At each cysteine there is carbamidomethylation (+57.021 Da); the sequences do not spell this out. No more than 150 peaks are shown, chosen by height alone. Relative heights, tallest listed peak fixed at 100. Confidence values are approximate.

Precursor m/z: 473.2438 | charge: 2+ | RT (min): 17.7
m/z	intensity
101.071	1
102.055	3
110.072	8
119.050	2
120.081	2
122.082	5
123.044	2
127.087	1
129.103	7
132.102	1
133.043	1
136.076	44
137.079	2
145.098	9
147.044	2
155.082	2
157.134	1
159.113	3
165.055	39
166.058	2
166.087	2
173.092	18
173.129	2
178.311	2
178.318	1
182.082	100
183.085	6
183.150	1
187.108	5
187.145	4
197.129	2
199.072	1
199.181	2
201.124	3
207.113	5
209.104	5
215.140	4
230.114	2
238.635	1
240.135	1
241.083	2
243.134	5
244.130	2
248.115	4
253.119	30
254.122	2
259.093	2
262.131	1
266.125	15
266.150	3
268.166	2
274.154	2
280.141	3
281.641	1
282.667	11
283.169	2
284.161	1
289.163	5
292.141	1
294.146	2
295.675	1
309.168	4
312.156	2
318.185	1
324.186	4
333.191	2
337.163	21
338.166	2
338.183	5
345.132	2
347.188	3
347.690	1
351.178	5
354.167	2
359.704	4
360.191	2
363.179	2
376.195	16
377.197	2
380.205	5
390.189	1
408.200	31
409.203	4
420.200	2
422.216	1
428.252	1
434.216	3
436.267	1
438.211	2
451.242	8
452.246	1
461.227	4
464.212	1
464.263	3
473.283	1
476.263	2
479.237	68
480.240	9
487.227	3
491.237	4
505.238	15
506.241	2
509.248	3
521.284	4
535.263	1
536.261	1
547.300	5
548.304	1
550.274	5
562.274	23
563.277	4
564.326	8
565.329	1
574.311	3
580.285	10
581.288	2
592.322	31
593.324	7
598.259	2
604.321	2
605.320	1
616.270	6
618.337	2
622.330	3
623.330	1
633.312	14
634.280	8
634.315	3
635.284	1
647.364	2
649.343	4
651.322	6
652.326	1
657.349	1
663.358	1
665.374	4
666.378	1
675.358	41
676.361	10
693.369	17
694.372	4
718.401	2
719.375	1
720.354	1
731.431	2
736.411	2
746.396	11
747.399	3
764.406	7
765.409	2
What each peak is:
mz,ion
182.082,y1+
253.119,y2+
354.167,y3+
266.125,b3+
337.163,b4+
408.200,b5+
479.237,b6+
592.322,b7+
693.369,b8+
347.188,b8++
764.406,b9+
248.115,b3-H2O+
390.189,b5-H2O+
461.227,b6-H2O+
574.311,b7-H2O+
675.358,b8-H2O+
338.183,b8-H2O++
746.396,b9-H2O+
101.071,a2+
309.168,a4+
380.205,a5+
451.242,a6+
564.326,a7+
665.374,a8+
736.411,a9+
145.098,int(TA-CO)
155.082,int(TA-H2O)
173.092,int(TA)
187.145,int(IT-CO)
197.129,int(IT-H2O)
209.104,int(AH)
215.140,int(IT)
280.141,int(AHA)
351.178,int(AHAA)
110.072,immonium H
136.076,immonium Y
137.079,immonium Y 13C
183.085,y1+ 13C
254.122,y2+ 13C
338.166,b4+ 13C
347.690,b8++ 13C
409.203,b5+ 13C
452.246,a6+ 13C
480.240,b6+ 13C
565.329,a7+ 13C
593.324,b7+ 13C
666.378,a8+ 13C
676.361,b8-H2O+ 13C
694.372,b8+ 13C
747.399,b9-H2O+ 13C
765.409,b9+ 13C
Peptide call: GAHAAAITAY (confident, 99%)
Molecular formula: C42H64N12O13
Calculated mass: 944.4716 Da
Error: +1.5 ppm
Cleavages seen: 7 of 9
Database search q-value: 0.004
Order taken from the database: G1-H3

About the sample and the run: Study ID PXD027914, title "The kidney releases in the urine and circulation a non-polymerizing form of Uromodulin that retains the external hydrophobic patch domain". The sample derives from Homo sapiens. Proteins were subjected to digestion with chymotrypsin. Peptides were fragmented with HCD.